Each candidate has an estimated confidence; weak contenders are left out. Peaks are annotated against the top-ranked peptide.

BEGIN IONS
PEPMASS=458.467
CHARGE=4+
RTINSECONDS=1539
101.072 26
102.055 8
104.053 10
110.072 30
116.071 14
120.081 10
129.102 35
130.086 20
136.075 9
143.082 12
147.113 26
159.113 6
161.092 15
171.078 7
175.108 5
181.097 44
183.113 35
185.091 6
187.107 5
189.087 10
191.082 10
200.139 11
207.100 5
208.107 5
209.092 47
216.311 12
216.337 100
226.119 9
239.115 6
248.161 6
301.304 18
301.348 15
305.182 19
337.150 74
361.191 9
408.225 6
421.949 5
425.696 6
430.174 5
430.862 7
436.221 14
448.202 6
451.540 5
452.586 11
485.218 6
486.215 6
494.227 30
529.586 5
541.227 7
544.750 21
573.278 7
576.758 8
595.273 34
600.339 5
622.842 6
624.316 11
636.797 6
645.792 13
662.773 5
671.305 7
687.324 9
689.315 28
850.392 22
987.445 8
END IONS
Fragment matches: 337.150 = b3-H2O; 209.092 = b2-H2O; 129.102 = y1-H2O; 595.273 = y10++; 494.227 = y8++; 110.072 = immonium H; 689.315 = y12++; 101.072 = immonium Q; 147.113 = y1; 850.392 = y7; 544.750 = y9++; 130.086 = y1-NH3; 305.182 = y3; 161.092 = internal ST-CO; 116.071 = y2-NH3++; 436.221 = y4; 645.792 = y11++; 104.053 = immonium M; 189.087 = internal ST; 226.119 = internal PQ; 687.324 = y6; 136.075 = immonium Y; 987.445 = y8; 102.055 = a1; 171.078 = internal ST-H2O; 430.862 = y11+++; 573.278 = y5; 239.115 = internal TH; 425.696 = y7++; 159.113 = internal VS-CO; 485.218 = y8-H2O++; 636.797 = y11-H2O++; 248.161 = y2; 187.107 = internal VS
Proposed sequence: EPQVSTTTHYNHMGTK, confident
Formula: C77H119N23O27S | Calculated monoisotopic mass: 1829.8366 Da | Matched intensity: 60% | Bond coverage: 12 of 15 | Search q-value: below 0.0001 | Source protein: Receptor-type tyrosine-protein phosphatase zeta (Ptprz1, B9EKR1) | Residues: 458-473 | Order not shown by the fragments: E1-V4

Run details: This sample is of Mus musculus origin. The sample: strain: C57BL/10J; extract: SDS lysate, MED FASP LysC and trypsin digest. The protease used was trypsin. Spectra were recorded on Q Exactive HF using HCD fragmentation.